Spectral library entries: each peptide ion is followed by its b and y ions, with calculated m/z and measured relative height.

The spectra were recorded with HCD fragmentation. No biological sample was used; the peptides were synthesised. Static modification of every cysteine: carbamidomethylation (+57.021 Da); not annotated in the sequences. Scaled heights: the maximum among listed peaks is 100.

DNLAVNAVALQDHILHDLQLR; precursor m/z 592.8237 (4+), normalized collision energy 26
230.077   89 b2
343.161   30 b3
391.219   2 y6 2+
414.198   13 b4
500.948   3 y12 3+
504.303   1 y8 2+
513.267   3 b5
524.627   9 y13 3+
529.346   4 y4
557.649   12 y14 3+
572.833   5 y9 2+
581.328   12 y15 3+
619.343   38 y16 3+
627.310   1 b6
630.346   7 y10 2+
644.373   4 y5
652.366   47 y17 3+
676.045   34 y18 3+
694.376   16 y11 2+
698.347   4 b7
713.739   12 y19 3+
750.918   29 y12 2+
781.432   5 y6
786.436   100 y13 2+
835.970   50 y14 2+
871.489   35 y15 2+
894.516   3 y7
920.471   2 b17 2+
928.510   41 y16 2+
978.045   5 y17 2+
1013.563   2 y18 2+
1144.659   1 y9

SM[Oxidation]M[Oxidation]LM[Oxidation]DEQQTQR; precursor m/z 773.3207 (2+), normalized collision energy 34
175.119   36 y1
235.075   99 b2
303.178   33 y2
382.110   78 b3
404.225   67 y3
495.194   22 b4
526.227   4 y8 2+
532.284   47 y4
582.769   7 y9 2+
642.230   6 b5
656.287   11 y10 2+
660.342   56 y5
729.805   3 y11 2+
757.257   3 b6
789.385   52 y6
904.412   100 y7
1051.447   65 y8
1164.531   37 y9
1311.567   14 y10

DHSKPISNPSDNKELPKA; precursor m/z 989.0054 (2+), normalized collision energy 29
218.150   10 y2
253.093   98 b2
315.203   100 y3
340.125   50 b3
428.287   20 y4
468.220   50 b4
557.329   6 y5
678.357   12 b6
685.424   3 y6
755.399   9 y14 2+
765.389   7 b7
775.366   10 b14 2+
799.467   22 y7
819.446   14 y15 2+
831.908   22 b15 2+
862.963   17 y16 2+
879.432   24 b8
880.434   14 b16 2+
914.494   3 y8
931.492   43 y17 2+
944.482   16 b17 2+
1063.517   3 b10
1098.579   28 y10
1178.544   13 b11
1212.622   6 y11
1292.587   3 b12
1299.654   9 y12
1509.791   22 y14
1662.808   3 b15

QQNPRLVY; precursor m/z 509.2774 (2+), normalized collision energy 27
182.081   75 y1
257.124   24 b2
281.150   12 y2
369.206   5 b6 2+
371.167   7 b3
381.219   5 y6 2+
418.741   11 b7 2+
550.335   5 y4
647.388   85 y5
737.405   5 b6
761.430   100 y6
836.474   9 b7
889.489   11 y7

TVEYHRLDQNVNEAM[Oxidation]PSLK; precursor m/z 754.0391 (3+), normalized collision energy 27
147.113   7 y1
201.123   44 b2
330.166   20 b3
444.282   34 y4
507.754   20 b8 2+
571.783   15 b9 2+
591.317   5 y5
628.805   66 b10 2+
630.288   7 b5
662.354   17 y6
678.339   37 b11 2+
681.322   12 y12 2+
735.360   24 b12 2+
786.389   2 b6
791.397   17 y7
799.882   15 b13 2+
815.914   15 y14 2+
835.400   17 b14 2+
884.444   34 y15 2+
905.440   56 y8
908.918   22 b15 2+
957.444   7 b16 2+
965.976   41 y16 2+
1004.508   7 y9
1014.500   12 b8
1030.497   100 y17 2+
1118.551   2 y10
1142.559   2 b9
1246.610   7 y11
1256.602   7 b10
1355.670   2 b11

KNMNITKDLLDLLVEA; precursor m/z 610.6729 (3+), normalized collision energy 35
219.098   30 y2
243.145   4 b2
318.166   11 y3
374.186   6 b3
473.245   4 b8 2+
488.229   6 b4
529.787   11 b9 2+
586.329   20 b10 2+
601.313   28 b5
643.842   80 b11 2+
700.384   100 b12 2+
702.360   13 b6
756.926   41 b13 2+
806.461   6 b14 2+
830.455   4 b7
945.482   6 b8
1058.566   7 b9
1171.650   4 b10
1286.677   4 b11

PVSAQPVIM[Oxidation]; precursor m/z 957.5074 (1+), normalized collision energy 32
166.053   8 y1
197.128   34 b2
279.137   42 y2
284.160   16 b3
355.198   16 b4
378.206   3 y3
475.258   100 y4
483.256   50 b5
580.309   12 b6
603.317   3 y5
679.377   17 b7
792.461   8 b8